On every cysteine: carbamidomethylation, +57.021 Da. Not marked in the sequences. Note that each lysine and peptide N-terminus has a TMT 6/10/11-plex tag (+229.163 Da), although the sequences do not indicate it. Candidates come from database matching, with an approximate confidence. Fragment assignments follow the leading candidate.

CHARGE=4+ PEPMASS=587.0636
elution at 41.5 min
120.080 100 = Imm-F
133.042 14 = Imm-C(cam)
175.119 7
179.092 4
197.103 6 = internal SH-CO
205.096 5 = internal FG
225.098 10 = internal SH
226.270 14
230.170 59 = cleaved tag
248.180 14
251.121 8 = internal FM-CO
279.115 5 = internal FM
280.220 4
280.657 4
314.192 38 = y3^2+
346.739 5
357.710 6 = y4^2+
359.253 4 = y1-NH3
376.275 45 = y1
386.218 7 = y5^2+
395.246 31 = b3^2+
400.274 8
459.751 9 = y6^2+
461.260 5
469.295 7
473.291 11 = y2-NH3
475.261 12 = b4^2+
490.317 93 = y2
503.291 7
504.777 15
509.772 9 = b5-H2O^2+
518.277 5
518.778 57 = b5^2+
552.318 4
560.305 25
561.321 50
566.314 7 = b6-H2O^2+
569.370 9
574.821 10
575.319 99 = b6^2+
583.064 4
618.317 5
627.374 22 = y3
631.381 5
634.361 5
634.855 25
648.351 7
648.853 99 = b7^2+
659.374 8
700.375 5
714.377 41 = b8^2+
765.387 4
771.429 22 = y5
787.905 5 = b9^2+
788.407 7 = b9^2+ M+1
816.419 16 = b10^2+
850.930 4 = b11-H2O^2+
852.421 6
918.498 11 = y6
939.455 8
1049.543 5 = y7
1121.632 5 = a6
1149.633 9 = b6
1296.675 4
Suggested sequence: KSDCSLFMFGSHNK
Est. probability: 0.99
PTMs: only the fixed ones
Chemical formula: C95[13C]12H168N23[15N]3O28S2
Calculated mass: 2344.2276 Da
Precursor error: -1.0 ppm
Intensity explained: 76%
Backbone bonds with an ion: 11 of 13
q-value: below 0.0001
Precursor neutral mass: 2344.225 Da
Residues whose order the peaks leave open: K1-D3

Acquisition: The sample originates from Homo sapiens. Sample conditions: strain: SaOS-2; material: osteosarcoma cells; tmt mix: MST4 overexpression and empty vector control, three replicates each. Digestion protease: trypsin. Fragmentation: HCD; instrument: Orbitrap Fusion.